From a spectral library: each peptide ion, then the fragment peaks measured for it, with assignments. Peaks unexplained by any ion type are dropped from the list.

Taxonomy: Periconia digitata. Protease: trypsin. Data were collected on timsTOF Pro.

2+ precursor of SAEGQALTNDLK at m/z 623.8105
288.114  88 b3
375.220  100 y3
455.186  51 b5-H2O
489.256  89 y4
536.268  70 y10-NH3++
572.301  51 y5-H2O
590.312  524 y5
657.313  85 b7
703.392  883 y6
774.433  1000 y7
872.397  53 b9
884.476  141 y8-H2O
902.495  302 y8
959.502  940 y9
1070.531  108 y10-H2O
1088.544  587 y10
Confidence in the match: near certain

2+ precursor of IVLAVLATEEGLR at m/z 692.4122
369.284  55 a4
397.281  307 b4
496.345  187 b5
704.349  184 y6
775.398  1000 y7
888.477  986 y8
969.521  44 y9-H2O
987.545  607 y9
1058.581  369 y10
1171.661  513 y11
Confidence in the match: near certain

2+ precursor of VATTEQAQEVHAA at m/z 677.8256
397.218  80 y4
484.237  48 b5-H2O
533.245  37 y10-H2O++
584.276  55 y11-NH3++
597.802  62 b11++
636.306  56 y6-H2O
654.312  130 y6
701.336  37 b7
725.352  376 y7
829.391  37 b8
835.407  71 y8-H2O
853.409  297 y8
982.447  388 y9
1083.506  137 y10
1184.537  329 y11
1237.600  81 y12-H2O
1248.593  64 b12-NH3
1354.645  1000 prec
Confidence in the match: near certain